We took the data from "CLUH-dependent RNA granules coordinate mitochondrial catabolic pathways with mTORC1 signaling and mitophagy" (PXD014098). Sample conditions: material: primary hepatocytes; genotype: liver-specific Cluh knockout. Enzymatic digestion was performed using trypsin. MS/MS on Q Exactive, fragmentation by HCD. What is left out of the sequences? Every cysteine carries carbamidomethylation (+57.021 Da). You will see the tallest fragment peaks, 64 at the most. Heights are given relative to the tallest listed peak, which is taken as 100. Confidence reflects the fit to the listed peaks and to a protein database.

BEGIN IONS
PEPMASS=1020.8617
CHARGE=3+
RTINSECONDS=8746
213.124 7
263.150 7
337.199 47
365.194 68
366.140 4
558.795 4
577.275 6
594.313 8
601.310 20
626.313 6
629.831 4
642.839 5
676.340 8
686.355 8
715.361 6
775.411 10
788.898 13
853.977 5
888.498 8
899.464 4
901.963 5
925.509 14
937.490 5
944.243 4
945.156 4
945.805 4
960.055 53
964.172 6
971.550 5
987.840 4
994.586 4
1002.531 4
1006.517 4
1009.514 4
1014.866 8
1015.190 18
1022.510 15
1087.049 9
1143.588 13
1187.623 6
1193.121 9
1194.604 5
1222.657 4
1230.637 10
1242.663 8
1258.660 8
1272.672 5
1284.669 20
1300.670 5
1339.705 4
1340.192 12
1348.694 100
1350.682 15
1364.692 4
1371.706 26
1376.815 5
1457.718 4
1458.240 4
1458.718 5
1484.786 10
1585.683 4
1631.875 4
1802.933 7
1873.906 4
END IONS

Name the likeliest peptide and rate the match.
VAGHPDVVINNAAGNFISPSERLTPNGWK (prob. 99%)

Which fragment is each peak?
337.20 [a4], 365.19 [b4], 558.80 [b11++], 577.28 [b6], 594.31 [b12++], 601.31 [y5], 629.83 [b13++], 642.84 [y11++], 676.34 [b7], 686.36 [y12++], 715.36 [b15++], 775.41 [b8], 788.90 [b16++], 888.50 [b9], 901.96 [y16++], 937.49 [b19++], 945.16 [y26+++], 971.55 [y8], 987.84 [y28+++], 1002.53 [b10], 1014.87 [precursor-H2O+++], 1015.19 [precursor-NH3+++], 1087.05 [y20++], 1143.59 [y21++], 1187.62 [b12], 1193.12 [y22++], 1230.64 [b24++], 1242.66 [y23++], 1258.66 [b13], 1284.67 [y11], 1339.71 [y25-H2O++], 1340.19 [y25-NH3++], 1348.69 [y25++], 1364.69 [b27++], 1371.71 [y12], 1484.79 [y13], 1802.93 [y16]